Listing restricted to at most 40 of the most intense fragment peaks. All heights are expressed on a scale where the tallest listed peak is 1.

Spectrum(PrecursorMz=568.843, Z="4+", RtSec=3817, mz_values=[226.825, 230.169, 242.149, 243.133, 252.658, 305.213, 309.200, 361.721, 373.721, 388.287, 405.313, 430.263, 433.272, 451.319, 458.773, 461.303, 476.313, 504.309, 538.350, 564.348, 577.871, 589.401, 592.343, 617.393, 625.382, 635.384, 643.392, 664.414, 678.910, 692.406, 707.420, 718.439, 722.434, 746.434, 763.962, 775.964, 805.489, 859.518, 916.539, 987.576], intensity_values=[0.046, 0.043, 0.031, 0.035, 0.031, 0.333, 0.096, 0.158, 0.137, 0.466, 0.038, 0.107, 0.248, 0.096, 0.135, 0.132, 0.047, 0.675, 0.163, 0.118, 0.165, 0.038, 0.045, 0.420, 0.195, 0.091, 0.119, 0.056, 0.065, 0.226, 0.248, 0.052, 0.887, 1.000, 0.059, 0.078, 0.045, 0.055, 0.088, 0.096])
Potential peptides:
- (tmtpro)-QALELGAMK(tmtpro)PSSK(tmtpro), firm, 99%
Modifications: a TMTpro tag on the N-terminus, a TMTpro tag on K9 and a TMTpro tag on K13; Share of listed intensity explained: 81%; Bond coverage: 12 of 12; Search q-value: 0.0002; Source protein: Long-chain-fatty-acid--CoA ligase (fadD, Q6MM42); Location: 188-200; Taxon: Bdellovibrio bacteriovorus; Precursor neutral mass: 2271.343 Da; Order taken from the database: none
Annotated peaks: y1 451.319, y2 538.350, y3 625.382, y4 722.434, y4 2+ 361.721, y5 2+ 577.871, y6 2+ 643.392, y7 2+ 678.910, y8 2+ 707.420, y9 2+ 763.962, b1 433.272, b2 504.309, b3 617.393, b4 746.434, b5 859.518, b6 916.539, b7 987.576, b9 2+ 775.964, a2 476.313, a3 589.401, a4 718.439, int LGA 242.149, int LE 243.133, int MK(tmtpro) 564.348, int AMK(tmtpro) 635.384, int GAMK(tmtpro) 692.406, whole tag 305.213

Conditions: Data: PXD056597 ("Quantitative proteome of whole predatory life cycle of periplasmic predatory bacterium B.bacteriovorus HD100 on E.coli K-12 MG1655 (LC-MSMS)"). Taxonomy: Bdellovibrio bacteriovorus HD100. Sample conditions: strain: HD100 and K-12 MG1655; material: cell pellet; genotype: wild type; medium: Ca/HEPES buffer. The proteins were cleaved with trypsin. Spectrometer: Orbitrap Fusion Lumos.